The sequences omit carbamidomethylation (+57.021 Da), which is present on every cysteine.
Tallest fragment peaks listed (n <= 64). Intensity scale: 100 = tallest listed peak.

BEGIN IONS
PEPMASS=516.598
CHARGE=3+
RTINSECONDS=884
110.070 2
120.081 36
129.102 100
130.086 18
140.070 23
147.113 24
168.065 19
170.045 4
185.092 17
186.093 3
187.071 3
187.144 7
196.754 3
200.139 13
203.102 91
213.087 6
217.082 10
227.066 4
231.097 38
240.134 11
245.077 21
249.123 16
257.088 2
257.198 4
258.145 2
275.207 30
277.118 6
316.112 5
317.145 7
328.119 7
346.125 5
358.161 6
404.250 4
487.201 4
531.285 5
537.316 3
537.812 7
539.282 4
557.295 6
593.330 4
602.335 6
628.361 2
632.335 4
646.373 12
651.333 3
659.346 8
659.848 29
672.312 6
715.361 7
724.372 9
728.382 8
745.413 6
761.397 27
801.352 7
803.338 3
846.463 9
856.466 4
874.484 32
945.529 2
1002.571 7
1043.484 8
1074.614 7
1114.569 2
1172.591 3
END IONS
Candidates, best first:
* TEDEAKIDELEKK [99%]
Modified residues: none
Formula: C65H110N16O27
Calculated mass: 1546.7726 Da
Matched intensity: 64%
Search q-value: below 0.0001
Taxon: Sordaria macrospora
Measured neutral mass: 1546.772 Da
Assignments:
129.102,y1-H2O
130.086,y1-NH3
147.113,y1
200.139,int. AK
203.102,a2
213.087,b2-H2O
217.082,int. ED-CO
227.066,int. ED-H2O
231.097,b2
240.134,int. EK-H2O
245.077,int. ED
257.198,y2-H2O
258.145,int. EK
275.207,y2
316.112,int. DEA
328.119,b3-H2O
346.125,b3
358.161,int. IDE
404.250,y3
487.201,int. DELE
537.316,y9++
593.330,y10-NH3++
628.361,y5-H2O
646.373,y5
659.346,y11++
715.361,y12-NH3++
761.397,y6
856.466,y7-H2O
874.484,y7
1002.571,y8

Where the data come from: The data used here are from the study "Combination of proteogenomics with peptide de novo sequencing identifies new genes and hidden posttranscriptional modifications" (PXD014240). In terms of species, the sample is from Sordaria macrospora. The sample: strain: R19027 (wild type); genotype: wild type; genome: PRJNA391581; material: mycelium; time: 7 days; medium: BMM liquid medium; method: trypsin digestion, pH 8. The protease used was trypsin.